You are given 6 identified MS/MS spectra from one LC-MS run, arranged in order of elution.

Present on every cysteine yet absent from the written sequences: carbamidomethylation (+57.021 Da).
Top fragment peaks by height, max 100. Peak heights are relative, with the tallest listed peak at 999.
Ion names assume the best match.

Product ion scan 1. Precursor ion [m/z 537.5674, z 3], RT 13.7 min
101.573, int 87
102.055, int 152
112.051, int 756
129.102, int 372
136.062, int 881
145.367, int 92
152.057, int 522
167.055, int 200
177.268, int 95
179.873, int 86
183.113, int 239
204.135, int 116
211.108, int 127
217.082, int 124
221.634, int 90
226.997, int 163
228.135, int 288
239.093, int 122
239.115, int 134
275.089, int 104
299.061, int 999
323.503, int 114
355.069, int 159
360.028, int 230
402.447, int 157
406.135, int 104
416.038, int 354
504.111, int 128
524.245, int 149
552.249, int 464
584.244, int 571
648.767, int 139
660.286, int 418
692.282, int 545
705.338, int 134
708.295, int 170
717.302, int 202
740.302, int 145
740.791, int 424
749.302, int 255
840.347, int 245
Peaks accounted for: E immonium 102.055 | y1-H2O 129.102 | y2 204.135 | b2-NH3 211.108 | b2 228.135 | y10-CH4SO 2+ 552.249 | y10 2+ 584.244 | y11 2+ 648.767 | y12-CH4SO 2+ 660.286 | y12 2+ 692.282 | y6 705.338 | y13-CH4SO 2+ 717.302 | y13-H2O 2+ 740.302 | y13-NH3 2+ 740.791 | y13 2+ 749.302
Suggested sequence: LNSEGM(+15.99)EEARNCGK
Estimated confidence: 90%
Alternatives: none found
Theoretical neutral mass: 1609.6825 Da; Mass error: -1.3 ppm; Precursor neutral mass: 1609.680 Da

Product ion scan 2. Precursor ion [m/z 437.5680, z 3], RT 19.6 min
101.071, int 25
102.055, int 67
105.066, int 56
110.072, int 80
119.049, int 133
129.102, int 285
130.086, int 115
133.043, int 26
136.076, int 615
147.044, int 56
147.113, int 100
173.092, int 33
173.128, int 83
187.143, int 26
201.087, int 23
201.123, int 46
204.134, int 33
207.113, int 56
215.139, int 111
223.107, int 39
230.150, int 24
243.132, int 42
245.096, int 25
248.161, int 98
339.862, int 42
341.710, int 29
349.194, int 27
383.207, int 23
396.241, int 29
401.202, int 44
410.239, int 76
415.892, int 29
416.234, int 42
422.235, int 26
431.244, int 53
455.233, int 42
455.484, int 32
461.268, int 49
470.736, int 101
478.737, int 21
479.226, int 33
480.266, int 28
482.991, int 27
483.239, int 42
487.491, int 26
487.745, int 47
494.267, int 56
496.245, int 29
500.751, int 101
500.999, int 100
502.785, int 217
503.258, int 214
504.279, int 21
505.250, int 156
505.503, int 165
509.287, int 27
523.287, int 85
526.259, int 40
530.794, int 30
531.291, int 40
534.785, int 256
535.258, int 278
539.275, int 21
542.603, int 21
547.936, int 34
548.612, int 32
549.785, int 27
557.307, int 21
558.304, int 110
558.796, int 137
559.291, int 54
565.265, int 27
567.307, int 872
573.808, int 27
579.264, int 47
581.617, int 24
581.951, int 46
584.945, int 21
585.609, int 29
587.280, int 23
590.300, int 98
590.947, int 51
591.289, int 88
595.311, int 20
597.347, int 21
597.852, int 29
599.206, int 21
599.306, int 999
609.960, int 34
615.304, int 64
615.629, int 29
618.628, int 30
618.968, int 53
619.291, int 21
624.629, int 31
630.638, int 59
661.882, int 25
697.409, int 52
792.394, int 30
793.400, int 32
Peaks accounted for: E immonium 102.055 | y1-H2O 129.102 | y1-NH3 130.086 | Y immonium 136.076 | y1 147.113 | a2 215.139 | b2 243.132 | precursor-CH4SO 3+ 416.234 | y7 2+ 461.268 | y8-CH4SO 2+ 502.785 | y8 2+ 534.785 | y9-CH4SO 2+ 567.307 | y9-H2O 2+ 590.300 | y4 595.311 | y9 2+ 599.306
Suggested sequence: IEM(+15.99)VRAYREK
Estimated confidence: 95%
Alternatives: none found
Theoretical neutral mass: 1309.6813 Da; Mass error: +0.7 ppm; Precursor neutral mass: 1309.682 Da

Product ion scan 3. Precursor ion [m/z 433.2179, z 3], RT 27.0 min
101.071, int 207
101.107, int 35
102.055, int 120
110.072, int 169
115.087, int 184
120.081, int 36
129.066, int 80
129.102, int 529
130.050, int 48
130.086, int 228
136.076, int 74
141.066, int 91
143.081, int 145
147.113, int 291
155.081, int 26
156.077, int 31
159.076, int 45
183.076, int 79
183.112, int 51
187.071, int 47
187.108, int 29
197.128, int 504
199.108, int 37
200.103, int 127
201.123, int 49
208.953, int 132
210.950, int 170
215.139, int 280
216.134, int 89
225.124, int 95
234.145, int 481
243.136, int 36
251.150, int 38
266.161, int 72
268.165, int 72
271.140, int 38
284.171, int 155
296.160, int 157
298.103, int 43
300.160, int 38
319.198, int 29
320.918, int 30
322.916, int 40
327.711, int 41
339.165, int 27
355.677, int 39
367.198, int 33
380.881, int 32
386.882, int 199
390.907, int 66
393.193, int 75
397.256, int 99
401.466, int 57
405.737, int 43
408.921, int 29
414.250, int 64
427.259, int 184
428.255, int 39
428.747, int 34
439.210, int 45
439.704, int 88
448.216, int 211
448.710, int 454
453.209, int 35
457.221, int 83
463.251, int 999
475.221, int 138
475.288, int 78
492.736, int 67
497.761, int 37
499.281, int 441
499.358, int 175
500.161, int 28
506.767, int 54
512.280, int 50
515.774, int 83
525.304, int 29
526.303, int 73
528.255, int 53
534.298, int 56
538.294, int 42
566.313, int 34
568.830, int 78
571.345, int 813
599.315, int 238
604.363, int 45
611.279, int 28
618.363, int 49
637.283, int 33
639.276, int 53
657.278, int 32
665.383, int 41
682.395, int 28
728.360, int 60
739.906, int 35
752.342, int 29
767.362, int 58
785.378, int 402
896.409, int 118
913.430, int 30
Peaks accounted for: Q immonium 101.071 | K immonium 101.107 | a1 102.055 | H immonium 110.072 | y1-H2O 129.102 | y1-NH3 130.086 | y1 147.113 | a2 215.139 | b2-H2O 225.124 | b2 243.136 | y2-H2O 266.161 | int AAQ 271.140 | y2 284.171 | b3-H2O 296.160 | y5 2+ 300.160 | y6-H2O 2+ 355.677 | b4-H2O 367.198 | y7 2+ 393.193 | y3 397.256 | y8-H2O 2+ 448.216 | y8-NH3 2+ 448.710 | int SDLH 453.209 | y8 2+ 457.221 | y9 2+ 492.736 | y4 512.280 | y10 2+ 528.255 | y5 599.315 | y6 728.360 | y7-H2O 767.362 | y7 785.378 | y8-NH3 896.409 | y8 913.430
Suggested sequence: ELAAQGESDLHK
Estimated confidence: 99%
Alternatives: none found
Theoretical neutral mass: 1296.6310 Da; Mass error: +0.7 ppm; Precursor neutral mass: 1296.632 Da

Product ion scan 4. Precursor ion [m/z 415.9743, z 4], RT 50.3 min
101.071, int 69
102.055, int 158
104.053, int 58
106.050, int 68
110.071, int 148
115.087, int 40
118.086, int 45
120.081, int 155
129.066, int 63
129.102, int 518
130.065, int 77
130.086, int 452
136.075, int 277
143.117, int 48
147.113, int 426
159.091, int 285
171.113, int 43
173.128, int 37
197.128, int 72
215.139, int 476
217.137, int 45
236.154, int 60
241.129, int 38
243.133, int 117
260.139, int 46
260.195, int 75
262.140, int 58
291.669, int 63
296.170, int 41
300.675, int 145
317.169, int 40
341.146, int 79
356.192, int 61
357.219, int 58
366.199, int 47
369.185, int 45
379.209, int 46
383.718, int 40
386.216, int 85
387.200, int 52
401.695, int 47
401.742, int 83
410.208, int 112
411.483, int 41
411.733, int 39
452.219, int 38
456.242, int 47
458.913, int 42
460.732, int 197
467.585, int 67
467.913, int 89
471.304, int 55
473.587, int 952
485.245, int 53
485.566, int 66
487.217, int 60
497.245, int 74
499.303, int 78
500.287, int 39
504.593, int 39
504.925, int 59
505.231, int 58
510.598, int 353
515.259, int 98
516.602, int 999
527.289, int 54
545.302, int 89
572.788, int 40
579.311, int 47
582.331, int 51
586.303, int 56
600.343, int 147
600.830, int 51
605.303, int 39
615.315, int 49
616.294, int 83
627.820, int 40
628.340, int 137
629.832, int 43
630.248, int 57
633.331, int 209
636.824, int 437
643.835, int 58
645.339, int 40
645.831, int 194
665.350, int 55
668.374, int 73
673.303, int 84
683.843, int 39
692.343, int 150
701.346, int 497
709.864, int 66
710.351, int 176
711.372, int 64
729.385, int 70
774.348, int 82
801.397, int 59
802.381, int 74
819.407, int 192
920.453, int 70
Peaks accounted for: Q immonium 101.071 | E immonium 102.055 | int GA 129.066 | y1-H2O 129.102 | y1-NH3 130.086 | y1 147.113 | W immonium 159.091 | a2 215.139 | b2 243.133 | y2 262.140 | y6 2+ 317.169 | int ETR-H2O 369.185 | int TRQ 386.216 | int ETR 387.200 | y7-NH3 2+ 401.695 | y7 2+ 410.208 | y8-NH3 2+ 452.219 | y8 2+ 460.732 | y12 3+ 473.587 | b4 500.287 | int ETRQ 515.259 | y13 3+ 516.602 | y10-NH3 2+ 572.788 | a5 600.343 | y6-H2O 615.315 | b5 628.340 | y6 633.331 | y7-H2O 801.397 | y7-NH3 802.381 | y7 819.407 | y8 920.453
Suggested sequence: LETRQITWSRGADK
Estimated confidence: 99%
Alternatives: none found
Theoretical neutral mass: 1659.8693 Da; Mass error: -0.7 ppm; Precursor neutral mass: 1659.868 Da

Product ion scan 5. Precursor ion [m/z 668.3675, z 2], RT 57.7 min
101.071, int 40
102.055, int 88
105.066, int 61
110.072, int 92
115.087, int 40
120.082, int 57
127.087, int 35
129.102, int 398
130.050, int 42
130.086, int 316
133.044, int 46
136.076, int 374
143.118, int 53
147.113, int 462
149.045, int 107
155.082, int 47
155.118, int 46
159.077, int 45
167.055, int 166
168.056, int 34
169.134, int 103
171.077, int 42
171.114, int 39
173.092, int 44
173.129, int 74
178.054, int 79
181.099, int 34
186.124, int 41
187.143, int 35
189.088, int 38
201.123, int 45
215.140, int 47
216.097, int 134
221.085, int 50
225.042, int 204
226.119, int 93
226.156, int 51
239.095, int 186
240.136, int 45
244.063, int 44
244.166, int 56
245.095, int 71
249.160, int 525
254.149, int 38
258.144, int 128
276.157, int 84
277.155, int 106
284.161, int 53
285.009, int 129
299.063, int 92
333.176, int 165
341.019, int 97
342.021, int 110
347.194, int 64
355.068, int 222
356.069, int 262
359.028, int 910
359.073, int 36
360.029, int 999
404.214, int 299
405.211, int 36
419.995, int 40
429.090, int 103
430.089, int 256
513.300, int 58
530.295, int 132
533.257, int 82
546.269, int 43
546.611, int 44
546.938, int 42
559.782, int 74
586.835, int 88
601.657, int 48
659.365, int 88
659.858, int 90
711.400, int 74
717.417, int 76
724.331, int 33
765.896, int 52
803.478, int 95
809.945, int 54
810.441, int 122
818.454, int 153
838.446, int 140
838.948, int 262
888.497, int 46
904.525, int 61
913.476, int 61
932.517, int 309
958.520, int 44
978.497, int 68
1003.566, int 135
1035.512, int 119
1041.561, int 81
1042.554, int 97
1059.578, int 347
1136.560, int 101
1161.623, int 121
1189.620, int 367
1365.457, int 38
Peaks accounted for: E immonium 102.055 | y1-H2O 129.102 | y1-NH3 130.086 | Y immonium 136.076 | y1 147.113 | a2 249.160 | y2-H2O 258.144 | y2 276.157 | b2 277.155 | y3 333.176 | y4 404.214 | y10 2+ 530.295 | y5 533.257 | y11 2+ 586.835 | precursor-H2O 2+ 659.365 | precursor-NH3 2+ 659.858 | b7 803.478 | a8 904.525 | b8 932.517 | y10-H2O 1041.561 | y10 1059.578 | a11 1161.623 | b11 1189.620
Suggested sequence: YITGRVLEAGEK
Estimated confidence: 99%
Alternatives: none found
Theoretical neutral mass: 1334.7194 Da; Mass error: +0.8 ppm; Precursor neutral mass: 1334.720 Da

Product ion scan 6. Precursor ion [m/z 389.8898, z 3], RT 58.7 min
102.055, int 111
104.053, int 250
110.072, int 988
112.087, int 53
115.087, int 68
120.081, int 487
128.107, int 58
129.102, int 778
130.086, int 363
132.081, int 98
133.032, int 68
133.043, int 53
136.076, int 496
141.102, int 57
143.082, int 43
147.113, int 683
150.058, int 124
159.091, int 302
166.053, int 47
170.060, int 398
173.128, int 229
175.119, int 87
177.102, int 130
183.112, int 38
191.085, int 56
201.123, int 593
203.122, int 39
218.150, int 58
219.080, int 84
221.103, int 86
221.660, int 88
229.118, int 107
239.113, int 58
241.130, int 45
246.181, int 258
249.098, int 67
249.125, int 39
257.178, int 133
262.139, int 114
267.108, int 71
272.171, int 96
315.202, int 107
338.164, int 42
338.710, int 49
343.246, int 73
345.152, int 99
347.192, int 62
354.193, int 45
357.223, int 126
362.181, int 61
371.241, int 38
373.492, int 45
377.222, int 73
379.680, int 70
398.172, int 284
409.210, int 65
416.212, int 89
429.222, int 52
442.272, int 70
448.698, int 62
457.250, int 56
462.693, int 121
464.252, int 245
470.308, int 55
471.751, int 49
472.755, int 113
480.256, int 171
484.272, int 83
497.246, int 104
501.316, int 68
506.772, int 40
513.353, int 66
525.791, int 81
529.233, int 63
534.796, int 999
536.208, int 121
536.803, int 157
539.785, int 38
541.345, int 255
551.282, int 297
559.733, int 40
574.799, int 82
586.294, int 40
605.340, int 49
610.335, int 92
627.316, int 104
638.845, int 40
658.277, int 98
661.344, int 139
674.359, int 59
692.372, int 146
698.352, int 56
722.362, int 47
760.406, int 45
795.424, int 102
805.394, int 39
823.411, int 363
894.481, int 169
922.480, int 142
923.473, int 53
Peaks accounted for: M immonium 104.053 | R-NH3 immonium 112.087 | y1-H2O 129.102 | y1-NH3 130.086 | Y immonium 136.076 | y1 147.113 | a2 173.128 | b2-H2O 183.112 | b2 201.123 | y2 246.181 | b3 357.223 | int TRI 371.241 | y3 377.222 | y4 464.252 | b4 470.308 | y8 2+ 484.272 | a5 513.353 | y9-H2O 2+ 525.791 | y9 2+ 534.796 | b5 541.345 | y5 627.316 | y6 698.352 | a8 894.481 | b8 922.480
Suggested sequence: VTRIAYSMVK
Estimated confidence: 99%
Alternatives: none found
Theoretical neutral mass: 1166.6482 Da; Mass error: -0.5 ppm; Precursor neutral mass: 1166.648 Da

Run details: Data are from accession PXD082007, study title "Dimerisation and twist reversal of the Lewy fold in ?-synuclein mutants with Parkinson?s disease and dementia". The sample analysed here came from Homo sapiens. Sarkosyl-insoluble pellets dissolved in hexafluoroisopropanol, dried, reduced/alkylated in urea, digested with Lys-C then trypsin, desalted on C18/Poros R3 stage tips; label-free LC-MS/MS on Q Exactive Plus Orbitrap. Conditions of this sample: material: brain; extract: sarkosyl-insoluble fraction; method: label-free LC-MS/MS, Q Exactive Plus. Peptides were produced with trypsin as the protease. Frag. method: HCD.